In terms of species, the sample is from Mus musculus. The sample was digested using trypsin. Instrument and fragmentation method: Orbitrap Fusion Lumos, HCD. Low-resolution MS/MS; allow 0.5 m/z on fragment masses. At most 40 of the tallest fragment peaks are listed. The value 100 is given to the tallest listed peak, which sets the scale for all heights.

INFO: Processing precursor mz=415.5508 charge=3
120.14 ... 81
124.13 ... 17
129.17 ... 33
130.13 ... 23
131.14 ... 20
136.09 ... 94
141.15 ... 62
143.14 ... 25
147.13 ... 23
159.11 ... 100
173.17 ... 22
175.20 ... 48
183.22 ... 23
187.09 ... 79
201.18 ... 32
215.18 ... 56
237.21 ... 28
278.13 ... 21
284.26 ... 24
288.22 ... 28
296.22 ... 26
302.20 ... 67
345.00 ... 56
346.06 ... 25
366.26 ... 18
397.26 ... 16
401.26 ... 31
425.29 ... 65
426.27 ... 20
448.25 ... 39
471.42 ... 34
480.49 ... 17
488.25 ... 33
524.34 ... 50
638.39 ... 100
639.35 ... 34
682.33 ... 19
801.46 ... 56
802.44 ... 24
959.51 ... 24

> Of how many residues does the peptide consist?
The peptide has 11 residues.

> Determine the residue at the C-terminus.
R = arginine.

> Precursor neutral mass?
That works out to 1243.631 Da: (m/z − 1.00728) × 3.

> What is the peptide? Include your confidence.
  GEVGTYNVHLR - 99%

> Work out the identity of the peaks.
136.09 (immonium Y), 159.11 (a2), 175.20 (y1), 187.09 (b2), 288.22 (y2), 401.26 (y6++), 425.29 (y3), 426.27 (y3 isotope), 480.49 (y8++), 524.34 (y4), 638.39 (y5), 639.35 (y5 isotope), 801.46 (y6), 959.51 (y8)

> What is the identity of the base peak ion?
m/z 638.39: y5, the last 5 residues (NVHLR), charge 1+.

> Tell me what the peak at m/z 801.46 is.
The ion y6 accounts for m/z 801.46: the last 6 residues (YNVHLR), charge 1+.

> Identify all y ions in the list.
y1, y2, y3, y4, y5, y6 and y8.